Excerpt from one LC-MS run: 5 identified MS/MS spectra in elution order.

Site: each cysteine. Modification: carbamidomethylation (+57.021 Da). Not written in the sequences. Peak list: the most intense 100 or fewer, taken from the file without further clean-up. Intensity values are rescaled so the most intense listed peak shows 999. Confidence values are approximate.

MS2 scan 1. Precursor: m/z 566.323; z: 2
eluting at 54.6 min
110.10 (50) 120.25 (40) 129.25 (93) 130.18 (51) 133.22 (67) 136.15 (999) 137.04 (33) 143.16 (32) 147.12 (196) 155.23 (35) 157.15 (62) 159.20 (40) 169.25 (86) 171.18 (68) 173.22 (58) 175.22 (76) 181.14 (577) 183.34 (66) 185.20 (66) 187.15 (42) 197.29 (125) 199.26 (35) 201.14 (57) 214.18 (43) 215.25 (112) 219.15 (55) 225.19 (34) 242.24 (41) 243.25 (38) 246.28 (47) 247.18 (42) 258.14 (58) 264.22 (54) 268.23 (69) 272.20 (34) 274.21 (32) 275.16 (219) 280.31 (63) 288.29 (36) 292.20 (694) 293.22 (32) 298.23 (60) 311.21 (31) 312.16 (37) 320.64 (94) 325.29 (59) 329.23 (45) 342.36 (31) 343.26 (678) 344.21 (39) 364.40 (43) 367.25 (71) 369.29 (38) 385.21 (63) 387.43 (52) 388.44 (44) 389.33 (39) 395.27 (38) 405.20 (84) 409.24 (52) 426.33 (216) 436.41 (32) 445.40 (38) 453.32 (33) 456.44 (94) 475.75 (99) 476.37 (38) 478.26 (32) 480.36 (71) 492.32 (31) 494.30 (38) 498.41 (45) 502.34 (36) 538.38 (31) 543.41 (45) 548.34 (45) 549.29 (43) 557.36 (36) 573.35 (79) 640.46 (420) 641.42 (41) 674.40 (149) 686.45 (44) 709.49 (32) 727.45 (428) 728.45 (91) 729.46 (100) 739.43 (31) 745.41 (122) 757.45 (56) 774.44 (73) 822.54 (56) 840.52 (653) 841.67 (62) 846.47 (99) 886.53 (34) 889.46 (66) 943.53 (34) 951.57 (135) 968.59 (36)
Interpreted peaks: y1 = 147.12, y2 = 246.28, y3 = 343.26, y4 = 456.44, y5 = 543.41, y6 = 640.46, y6^2 = 320.64, y7 = 727.45, y8 = 840.52, b2 = 292.20, b3 = 405.20, b4 = 492.32, b8 = 886.53, y3-H2O = 325.29, y7-H2O = 709.49, y8-H2O = 822.54, y9-NH3 = 951.57, b2-H2O = 274.21, b2-NH3 = 275.16, a2 = 264.22, y6 iso1 = 641.42, y7 iso1 = 728.45, y8 iso1 = 841.67
ID: YQLSPSLPVK (confidence 0.99)
Explained intensity: 42%

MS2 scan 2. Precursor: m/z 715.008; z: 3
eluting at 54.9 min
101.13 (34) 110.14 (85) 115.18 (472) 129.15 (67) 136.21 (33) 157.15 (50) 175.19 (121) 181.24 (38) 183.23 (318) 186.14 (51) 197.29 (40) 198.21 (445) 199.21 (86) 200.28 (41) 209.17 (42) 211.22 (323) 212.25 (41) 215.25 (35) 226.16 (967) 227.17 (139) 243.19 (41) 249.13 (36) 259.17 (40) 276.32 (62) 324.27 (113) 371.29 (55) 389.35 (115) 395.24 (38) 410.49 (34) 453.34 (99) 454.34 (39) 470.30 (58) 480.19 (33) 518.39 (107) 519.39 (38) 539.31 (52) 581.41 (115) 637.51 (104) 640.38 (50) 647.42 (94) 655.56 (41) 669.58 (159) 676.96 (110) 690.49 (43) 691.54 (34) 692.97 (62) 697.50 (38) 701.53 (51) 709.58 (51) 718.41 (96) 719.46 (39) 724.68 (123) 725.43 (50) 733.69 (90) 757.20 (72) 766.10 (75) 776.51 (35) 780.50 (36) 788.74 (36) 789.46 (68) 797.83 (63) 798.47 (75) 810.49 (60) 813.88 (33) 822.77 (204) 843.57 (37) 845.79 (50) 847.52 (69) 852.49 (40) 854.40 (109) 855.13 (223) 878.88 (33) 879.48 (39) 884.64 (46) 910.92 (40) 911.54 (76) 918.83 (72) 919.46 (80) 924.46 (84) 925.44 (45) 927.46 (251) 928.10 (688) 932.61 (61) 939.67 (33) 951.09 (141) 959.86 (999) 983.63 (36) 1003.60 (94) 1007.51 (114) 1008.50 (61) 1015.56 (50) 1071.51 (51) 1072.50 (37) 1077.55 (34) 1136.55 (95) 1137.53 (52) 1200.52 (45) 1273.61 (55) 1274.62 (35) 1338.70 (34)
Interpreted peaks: y1 = 175.19, y2 = 276.32, y3 = 389.35, y4 = 518.39, y5 = 647.42, y5^2 = 324.27, y6 = 810.49, y7 = 924.46, y8 = 1071.51, y9 = 1200.52, y10^2 = 669.58, y11^2 = 733.69, y13^2 = 854.40, y15^2 = 959.86, b2 = 226.16, y1-H2O = 157.15, y3-H2O = 371.29, b2-NH3 = 209.17, a2 = 198.21, H immonium = 110.14, Y immonium = 136.21, y4 iso1 = 519.39, y7 iso1 = 925.44
ID: PQPIIEQHEM[Oxidation]NYEELTR (confidence 0.99)
Explained intensity: 38%
Source protein: Uncharacterized protein (SPN3US_0176, G5DER9)

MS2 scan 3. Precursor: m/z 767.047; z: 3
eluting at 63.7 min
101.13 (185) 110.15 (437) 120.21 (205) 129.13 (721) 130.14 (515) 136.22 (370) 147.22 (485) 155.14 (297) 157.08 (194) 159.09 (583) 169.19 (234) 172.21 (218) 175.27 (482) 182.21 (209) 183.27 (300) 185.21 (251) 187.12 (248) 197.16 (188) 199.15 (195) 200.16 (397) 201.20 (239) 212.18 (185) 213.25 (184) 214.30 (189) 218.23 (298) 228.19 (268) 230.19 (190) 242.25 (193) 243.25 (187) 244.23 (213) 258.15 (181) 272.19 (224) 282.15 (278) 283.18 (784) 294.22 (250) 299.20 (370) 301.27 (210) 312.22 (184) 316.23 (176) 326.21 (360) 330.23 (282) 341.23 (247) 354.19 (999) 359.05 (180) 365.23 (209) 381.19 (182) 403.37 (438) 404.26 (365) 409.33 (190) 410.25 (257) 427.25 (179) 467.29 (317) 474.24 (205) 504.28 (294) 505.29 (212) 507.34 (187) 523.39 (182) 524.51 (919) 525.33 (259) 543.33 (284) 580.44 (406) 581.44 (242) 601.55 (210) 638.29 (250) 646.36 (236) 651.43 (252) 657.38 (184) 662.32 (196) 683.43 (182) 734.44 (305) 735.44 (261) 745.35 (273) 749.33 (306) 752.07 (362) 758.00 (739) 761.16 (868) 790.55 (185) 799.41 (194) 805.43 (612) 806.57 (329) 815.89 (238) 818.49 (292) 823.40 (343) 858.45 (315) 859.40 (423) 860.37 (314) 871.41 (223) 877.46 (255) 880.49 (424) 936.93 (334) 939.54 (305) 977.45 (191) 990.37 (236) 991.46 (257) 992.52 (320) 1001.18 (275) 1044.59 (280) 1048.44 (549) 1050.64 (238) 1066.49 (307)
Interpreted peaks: y1 = 147.22, y2 = 218.23, y3 = 404.26, y5 = 646.36, y6^2 = 381.19, y11^2 = 683.43, y12^2 = 752.07, y13^2 = 815.89, y14^2 = 880.49, y15^2 = 936.93, y16^2 = 1001.18, y17^2 = 1050.64, b2 = 200.16, b3 = 299.20, b4 = 427.25, y1-H2O = 129.13, b3-NH3 = 282.15, b4-NH3 = 410.25, a1 = 101.13, a2 = 172.21, H immonium = 110.15, Y immonium = 136.22, W immonium = 159.09
ID: QAVQIEQHYGRPMDIEWAK (confidence 0.99)
Explained intensity: 25%

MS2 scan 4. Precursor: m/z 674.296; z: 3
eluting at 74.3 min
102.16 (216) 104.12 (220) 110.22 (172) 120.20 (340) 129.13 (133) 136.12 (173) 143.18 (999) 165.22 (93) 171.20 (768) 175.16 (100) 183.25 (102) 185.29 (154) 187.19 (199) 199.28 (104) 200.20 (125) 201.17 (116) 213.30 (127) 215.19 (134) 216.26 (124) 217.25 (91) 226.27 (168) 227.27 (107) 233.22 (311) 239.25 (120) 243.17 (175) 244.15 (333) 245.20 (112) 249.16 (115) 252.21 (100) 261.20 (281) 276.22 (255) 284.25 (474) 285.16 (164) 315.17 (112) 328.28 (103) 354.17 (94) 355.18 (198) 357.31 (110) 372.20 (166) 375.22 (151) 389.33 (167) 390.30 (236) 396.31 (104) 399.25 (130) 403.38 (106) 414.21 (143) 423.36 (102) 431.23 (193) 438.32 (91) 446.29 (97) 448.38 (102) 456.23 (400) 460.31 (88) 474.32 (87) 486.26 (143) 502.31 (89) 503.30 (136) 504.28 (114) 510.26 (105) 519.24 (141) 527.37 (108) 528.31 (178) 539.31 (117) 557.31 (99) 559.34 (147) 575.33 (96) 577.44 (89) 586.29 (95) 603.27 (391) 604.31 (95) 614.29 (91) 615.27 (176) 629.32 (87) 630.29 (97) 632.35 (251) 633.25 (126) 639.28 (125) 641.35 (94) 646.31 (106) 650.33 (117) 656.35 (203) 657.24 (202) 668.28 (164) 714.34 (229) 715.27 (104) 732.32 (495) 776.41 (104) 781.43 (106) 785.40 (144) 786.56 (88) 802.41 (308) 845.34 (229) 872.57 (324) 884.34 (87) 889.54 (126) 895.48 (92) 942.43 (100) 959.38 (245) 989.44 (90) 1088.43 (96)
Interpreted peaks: y4 = 456.23, y5 = 603.27, y6 = 732.32, y7 = 845.34, y8 = 959.38, y9 = 1088.43, b2 = 171.20, b3 = 284.25, b4 = 431.23, b5 = 559.34, b7 = 802.41, y6-H2O = 714.34, b6-NH3 = 656.35, b7-NH3 = 785.40, a2 = 143.18, M immonium = 104.12, H immonium = 110.22, F immonium = 120.20, y5 iso1 = 604.31, b7-NH3 iso1 = 786.56
ID: AVLFQNEMENLEM[Oxidation]HNEG (confidence 0.99)
Explained intensity: 36%

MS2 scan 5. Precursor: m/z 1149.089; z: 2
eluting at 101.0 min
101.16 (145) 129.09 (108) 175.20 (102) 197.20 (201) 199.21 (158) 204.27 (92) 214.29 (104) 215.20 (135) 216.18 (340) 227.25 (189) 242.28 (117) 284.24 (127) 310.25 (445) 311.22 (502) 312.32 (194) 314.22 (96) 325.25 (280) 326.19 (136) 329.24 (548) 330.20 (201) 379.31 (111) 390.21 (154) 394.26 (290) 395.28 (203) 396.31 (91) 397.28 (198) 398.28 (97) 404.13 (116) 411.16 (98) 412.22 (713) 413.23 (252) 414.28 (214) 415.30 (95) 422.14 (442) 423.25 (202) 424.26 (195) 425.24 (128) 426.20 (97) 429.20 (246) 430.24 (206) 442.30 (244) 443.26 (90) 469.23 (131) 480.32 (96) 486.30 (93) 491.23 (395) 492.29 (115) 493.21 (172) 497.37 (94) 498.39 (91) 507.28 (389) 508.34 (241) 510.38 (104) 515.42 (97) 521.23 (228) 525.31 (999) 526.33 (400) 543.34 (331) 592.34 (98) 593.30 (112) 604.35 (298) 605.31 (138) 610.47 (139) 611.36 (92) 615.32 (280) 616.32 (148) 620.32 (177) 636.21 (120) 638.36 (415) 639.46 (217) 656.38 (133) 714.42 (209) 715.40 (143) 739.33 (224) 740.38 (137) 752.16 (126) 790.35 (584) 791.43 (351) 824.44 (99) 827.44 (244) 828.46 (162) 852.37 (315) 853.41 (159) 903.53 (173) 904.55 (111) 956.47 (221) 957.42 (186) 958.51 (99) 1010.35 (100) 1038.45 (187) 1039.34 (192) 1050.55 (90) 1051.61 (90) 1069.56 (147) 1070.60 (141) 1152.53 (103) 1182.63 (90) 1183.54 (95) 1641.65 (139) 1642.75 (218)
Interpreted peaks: y2 = 204.27, y4 = 390.21, y5 = 491.23, y6 = 604.35, y7 = 790.35, y8 = 903.53, y9 = 1050.55, y14 = 1641.65, b3 = 329.24, b4 = 442.30, b5 = 543.34, b6 = 656.38, y1-H2O = 129.09, b3-H2O = 311.22, b5-H2O = 525.31, b6-H2O = 638.36, a5 = 515.42, b4 iso1 = 443.26, y5 iso1 = 492.29, b5-H2O iso1 = 526.33, y6 iso1 = 605.31, y7 iso1 = 791.43, y8 iso1 = 904.55
ID: LSQLTIPESDYFIWITGEGK (confidence 0.99)
Explained intensity: 32%

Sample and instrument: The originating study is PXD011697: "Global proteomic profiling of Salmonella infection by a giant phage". The origin of the sample is Salmonella phage SPN3US. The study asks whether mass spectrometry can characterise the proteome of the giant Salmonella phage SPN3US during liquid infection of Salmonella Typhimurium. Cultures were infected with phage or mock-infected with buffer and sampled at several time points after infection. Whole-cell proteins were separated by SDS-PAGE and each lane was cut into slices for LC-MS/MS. Conditions of this sample: material: cells; medium: M9CA medium with glucose. The digest was prepared with trypsin. Acquisition instrument: Orbitrap Fusion Lumos. Fragment masses are of low resolution, good to about 0.5 m/z.